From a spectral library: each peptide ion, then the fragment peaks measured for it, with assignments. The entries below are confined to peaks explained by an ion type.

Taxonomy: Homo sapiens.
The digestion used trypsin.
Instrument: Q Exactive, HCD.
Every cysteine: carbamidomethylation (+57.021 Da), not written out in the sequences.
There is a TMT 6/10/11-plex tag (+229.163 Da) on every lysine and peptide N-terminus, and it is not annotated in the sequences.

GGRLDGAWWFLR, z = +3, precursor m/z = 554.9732
| 1163.594 | 0.096 | "y9+"
| 1050.517 | 0.141 | "y8+"
| 1042.562 | 0.098 | "b8+"
| 1025.533 | 0.049 | "b8-NH3+"
| 1014.567 | 0.081 | "a8+"
| 935.489 | 0.335 | "y7+"
| 878.468 | 0.060 | "y6+"
| 839.456 | 0.156 | "b7-NH3+"
| 807.428 | 0.171 | "y5+"
| 768.418 | 0.167 | "b6-NH3+"
| 711.398 | 0.132 | "b5-NH3+"
| 688.359 | 0.076 | "b10++"
| 621.350 | 0.344 | "y4+"
| 614.824 | 0.231 | "b9++"
| 596.372 | 0.073 | "b4-NH3+"
| 521.785 | 0.303 | "b8++"
| 483.287 | 0.199 | "b3-NH3+"
| 435.271 | 0.207 | "y3+"
| 428.746 | 0.122 | "b7++"
| 418.245 | 0.073 | "y3-NH3+"
| 364.716 | 0.663 | "b5++"
| 344.213 | 0.086 | "b2+"
| 315.145 | 0.061 | "internal GAW"
| 302.666 | 0.056 | "y4-NH3++"
| 288.203 | 0.105 | "y2+"
| 271.176 | 0.106 | "y2-NH3+"
| 250.660 | 0.243 | "b3++"
| 230.170 | 0.176 | "whole tag"
| 175.119 | 0.772 | "y1+"
| 159.092 | 1.000 | "W immonium"
| 158.092 | 0.126 | "y1-NH3+"
| 120.081 | 0.344 | "F immonium"
Match confidence: confident, 99%

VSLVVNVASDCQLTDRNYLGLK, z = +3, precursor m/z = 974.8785
| 2196.131 | 0.028 | "y17+"
| 1983.036 | 0.084 | "y15+"
| 1911.989 | 0.044 | "y14+"
| 1709.916 | 0.056 | "y12+"
| 1308.757 | 0.051 | "y9+"
| 1297.693 | 0.101 | "y21++"
| 1291.717 | 0.031 | "y9-NH3+"
| 1213.702 | 0.087 | "b10+"
| 1197.639 | 0.087 | "y19++"
| 1148.099 | 0.099 | "y18++"
| 1098.678 | 0.051 | "b9+"
| 1098.575 | 0.110 | "y17++"
| 1092.671 | 0.132 | "y7+"
| 1075.655 | 0.048 | "y7-NH3+"
| 1011.641 | 0.088 | "b8+"
| 992.514 | 0.094 | "y15++ iso1"
| 992.012 | 0.060 | "y15++"
| 969.206 | 0.150 | "precursor-NH3+++"
| 968.873 | 0.031 | "precursor-H2O+++"
| 940.607 | 0.121 | "b7+"
| 936.573 | 0.099 | "y6+"
| 919.543 | 0.051 | "y6-NH3+"
| 855.464 | 0.280 | "y12++"
| 841.536 | 0.326 | "b6+"
| 822.530 | 0.062 | "y5+"
| 727.493 | 0.243 | "b5+"
| 659.468 | 0.116 | "y4+"
| 628.424 | 0.558 | "b4+"
| 600.431 | 0.070 | "a4+"
| 546.841 | 0.287 | "y7++"
| 546.382 | 0.261 | "y3+"
| 538.326 | 0.030 | "y7-NH3++"
| 529.355 | 0.538 | "b3+"
| 511.346 | 0.092 | "b3-H2O+"
| 501.362 | 0.133 | "a3+"
| 489.361 | 0.065 | "y2+"
| 416.271 | 0.401 | "b2+"
| 376.276 | 0.433 | "y1+"
| 329.239 | 0.338 | "b1+"
| 313.188 | 0.074 | "internal VVN"
| 301.244 | 0.301 | "a1+"
| 300.192 | 0.078 | "internal SLV"
| 289.097 | 0.049 | "internal CQ"
| 230.171 | 1.000 | "whole tag"
| 214.119 | 0.067 | "internal VN"
| 201.124 | 0.111 | "internal SL"
Match confidence: confident, 99%

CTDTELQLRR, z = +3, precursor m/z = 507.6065
| 1013.536 | 0.079 | "y8-NH3+"
| 949.452 | 0.046 | "b6+"
| 898.517 | 0.045 | "y7-NH3+"
| 836.367 | 0.349 | "b5+"
| 808.373 | 0.111 | "a5+"
| 797.464 | 0.090 | "y6-NH3+"
| 707.322 | 0.237 | "b4+"
| 689.310 | 0.135 | "b4-H2O+"
| 668.420 | 0.206 | "y5-NH3+"
| 606.276 | 0.707 | "b3+"
| 566.307 | 0.093 | "y9++"
| 555.336 | 0.287 | "y4-NH3+"
| 491.249 | 0.154 | "b2+"
| 473.236 | 0.056 | "b2-H2O+"
| 463.254 | 0.046 | "a2+"
| 458.273 | 0.530 | "y7++"
| 444.302 | 0.149 | "y3+"
| 427.278 | 0.189 | "y3-NH3+"
| 390.201 | 0.213 | "b1+"
| 362.206 | 0.134 | "a1+"
| 343.227 | 0.417 | "y5++"
| 331.218 | 0.086 | "y2+"
| 242.150 | 0.171 | "internal LQ"
| 231.097 | 0.083 | "internal TE"
| 230.170 | 1.000 | "whole tag"
| 175.119 | 0.734 | "y1+"
| 158.092 | 0.048 | "y1-NH3+"
| 133.043 | 0.044 | "C(cam) immonium"
Match confidence: confident, 99%

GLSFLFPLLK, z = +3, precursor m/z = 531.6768
| 894.528 | 0.118 | "b6+"
| 866.536 | 0.064 | "a6+"
| 846.560 | 0.017 | "y5+"
| 747.459 | 0.670 | "b5+"
| 719.465 | 0.197 | "a5+"
| 699.496 | 0.524 | "y4+"
| 634.376 | 1.000 | "b4+"
| 616.365 | 0.181 | "b4-H2O+"
| 606.381 | 0.421 | "a4+"
| 602.444 | 0.391 | "y3+"
| 588.369 | 0.058 | "y8-H2O++"
| 489.360 | 0.903 | "y2+"
| 487.308 | 0.582 | "b3+"
| 469.297 | 0.085 | "b3-H2O+"
| 459.313 | 0.066 | "a3+"
| 400.275 | 0.169 | "b2+"
| 376.276 | 0.633 | "y1+"
| 372.280 | 0.094 | "a2+"
| 350.252 | 0.050 | "y4++"
| 324.228 | 0.017 | "internal PLL"
| 287.192 | 0.074 | "b1+"
| 245.128 | 0.022 | "internal FP"
| 230.170 | 0.223 | "whole tag"
| 217.133 | 0.014 | "internal FP-CO"
| 211.144 | 0.173 | "internal PL"
| 183.149 | 0.341 | "internal PL-CO"
| 120.081 | 0.675 | "F immonium"
Match confidence: confident, 99%